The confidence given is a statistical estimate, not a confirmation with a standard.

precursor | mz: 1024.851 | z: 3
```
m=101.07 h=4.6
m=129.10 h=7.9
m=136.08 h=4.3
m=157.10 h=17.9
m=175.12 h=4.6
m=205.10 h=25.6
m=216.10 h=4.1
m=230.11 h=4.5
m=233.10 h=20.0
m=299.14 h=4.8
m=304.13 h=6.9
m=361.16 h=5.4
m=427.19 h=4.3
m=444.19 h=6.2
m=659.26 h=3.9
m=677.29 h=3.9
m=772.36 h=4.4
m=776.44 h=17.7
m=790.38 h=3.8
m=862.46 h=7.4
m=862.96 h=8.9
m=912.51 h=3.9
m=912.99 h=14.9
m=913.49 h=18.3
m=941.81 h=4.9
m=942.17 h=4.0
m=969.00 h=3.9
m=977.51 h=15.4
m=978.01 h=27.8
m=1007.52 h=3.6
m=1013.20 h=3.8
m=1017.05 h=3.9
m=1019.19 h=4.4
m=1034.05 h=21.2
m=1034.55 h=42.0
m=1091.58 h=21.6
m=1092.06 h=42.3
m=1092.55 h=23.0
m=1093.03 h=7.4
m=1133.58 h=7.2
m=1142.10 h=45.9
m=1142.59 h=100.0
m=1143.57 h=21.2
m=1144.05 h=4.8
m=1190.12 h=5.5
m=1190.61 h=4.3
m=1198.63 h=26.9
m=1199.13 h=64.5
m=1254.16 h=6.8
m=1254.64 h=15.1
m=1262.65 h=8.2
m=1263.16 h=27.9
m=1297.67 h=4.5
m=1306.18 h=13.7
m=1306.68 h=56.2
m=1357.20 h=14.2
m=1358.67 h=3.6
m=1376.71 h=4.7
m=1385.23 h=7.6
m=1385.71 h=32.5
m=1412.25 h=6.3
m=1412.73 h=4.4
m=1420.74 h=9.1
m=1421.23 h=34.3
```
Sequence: TMAGTSQLTDLETGDFSEFILNRLGLSR 0.99
Elemental formula: C132H214N36O46S | Explained intensity: 62% | Cleavages seen: 14 of 27 | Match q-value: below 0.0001 | Protein match: L-fuculokinase (fucK, B2UN37) | Precursor neutral mass: 3071.531 Da | Order not shown by the fragments: T1-M2, G14-D15, F16-S27
Annotation:
y1: 175.12
y13²⁺: 776.44
y15²⁺: 862.46
y16²⁺: 912.99
y17²⁺: 977.51
y18²⁺: 1034.05
y19²⁺: 1091.58
y20²⁺: 1142.10
y21²⁺: 1198.63
y22²⁺: 1262.65
y23²⁺: 1306.18
y25²⁺: 1385.23
y26²⁺: 1420.74
b2: 233.10
b3: 304.13
b4: 361.16
b7: 677.29
b8: 790.38
y17-NH3²⁺: 969.00
y20-NH3²⁺: 1133.58
y21-NH3²⁺: 1190.12
y22-NH3²⁺: 1254.16
y23-NH3²⁺: 1297.67
y25-NH3²⁺: 1376.71
b5-H2O: 444.19
b8-H2O: 772.36
a2: 205.10
prec-NH3³⁺: 1019.19
internal-AGT: 230.11
imm(Q): 101.07
y15²⁺ iso1: 862.96
y16²⁺ iso1: 913.49
y17²⁺ iso1: 978.01
y18²⁺ iso1: 1034.55
y20²⁺ iso1: 1142.59
y21²⁺ iso1: 1199.13

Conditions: In terms of species, the sample is from Akkermansia muciniphila ATCC BAA-835. Experimental condition: strain: MucT (ATCC BAA-835); material: cells; medium: basal medium; treatment: vehicle control; time: 21 h. Protease for the digest: trypsin. Measured on Orbitrap Exploris 480 (HCD).